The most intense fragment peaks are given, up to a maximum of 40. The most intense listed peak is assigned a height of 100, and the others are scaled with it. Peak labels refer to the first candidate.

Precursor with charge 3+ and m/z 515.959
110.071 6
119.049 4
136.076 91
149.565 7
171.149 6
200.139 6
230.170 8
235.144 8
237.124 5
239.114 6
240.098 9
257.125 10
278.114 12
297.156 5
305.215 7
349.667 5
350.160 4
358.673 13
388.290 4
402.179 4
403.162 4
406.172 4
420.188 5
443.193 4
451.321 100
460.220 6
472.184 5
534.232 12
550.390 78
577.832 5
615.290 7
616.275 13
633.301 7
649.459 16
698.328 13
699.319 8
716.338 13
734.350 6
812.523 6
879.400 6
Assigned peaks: 136.076: immonium Y | 239.114: b2-H2O | 240.098: b2-NH3 | 257.125: b2 | 278.114: YN internal | 305.215: intact tag | 402.179: b3-H2O | 403.162: b3-NH3 | 406.172: QYN internal | 420.188: b3 | 451.321: y1 | 534.232: b4 | 550.390: y2 | 615.290: b5-H2O | 616.275: b5-NH3 | 633.301: b5 | 649.459: y3 | 716.338: b6-H2O | 734.350: b6 | 812.523: y4 | 879.400: b7-H2O
First choice: QQYNVTYVVK(+304.21)
Match probability: 0.99
Modified residues: a TMTpro tag on K10
Explained intensity: 77%
Bonds covered: 8 of 9
Source protein: Filamin-B (Flnb, Q80X90)
Location: 2567-2576
Residues whose order the peaks leave open: none

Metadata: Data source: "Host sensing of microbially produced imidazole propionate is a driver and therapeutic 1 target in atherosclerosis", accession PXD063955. The analysed material came from Mus musculus. The enzyme used for digestion was trypsin. Acquired on Orbitrap Fusion with HCD.